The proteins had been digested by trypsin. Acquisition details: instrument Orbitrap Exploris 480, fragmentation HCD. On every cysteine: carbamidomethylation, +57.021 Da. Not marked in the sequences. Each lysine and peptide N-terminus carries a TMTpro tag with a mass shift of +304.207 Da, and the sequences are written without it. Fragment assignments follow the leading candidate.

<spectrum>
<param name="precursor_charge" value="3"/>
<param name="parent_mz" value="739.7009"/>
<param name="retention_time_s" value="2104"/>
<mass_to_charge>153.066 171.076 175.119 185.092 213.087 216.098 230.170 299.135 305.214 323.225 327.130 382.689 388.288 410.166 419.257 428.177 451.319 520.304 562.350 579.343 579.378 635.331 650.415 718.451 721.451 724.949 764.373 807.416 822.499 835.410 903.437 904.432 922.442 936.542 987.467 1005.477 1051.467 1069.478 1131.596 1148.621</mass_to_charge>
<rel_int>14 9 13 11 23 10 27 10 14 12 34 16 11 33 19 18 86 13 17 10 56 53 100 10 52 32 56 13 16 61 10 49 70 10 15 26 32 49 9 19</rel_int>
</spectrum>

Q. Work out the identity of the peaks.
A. 451.319 is y1+, 579.378 is y2+, 650.415 is y3+, 721.451 is y4+, 822.499 is y5+, 936.542 is y6+, 1148.621 is y8+, 419.257 is b1+, 520.304 is b2+, 635.331 is b3+, 764.373 is b4+, 835.410 is b5+, 922.442 is b6+, 1069.478 is b7+, 562.350 is y2-NH3+, 1131.596 is y8-NH3+, 904.432 is b6-H2O+, 1005.477 is b7-CH4SO+, 1051.467 is b7-H2O+, 807.416 is a5+, 185.092 is internal PD-CO, 213.087 is internal PD, 216.098 is internal NT, 327.130 is internal PDN, 428.177 is internal PDNT, 305.214 is cleaved tag

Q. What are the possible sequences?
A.
  NTDQ[Deamidated]ASM[Oxidation]PDNTAAQK [0.99]

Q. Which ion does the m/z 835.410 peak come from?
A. m/z 835.410 is labelled b5+, which refers to the first 5 residues (NTDQA), charge 1+.

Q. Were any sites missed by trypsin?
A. Zero.

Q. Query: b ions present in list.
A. b1, b2, b3, b4, b5, b6 and b7.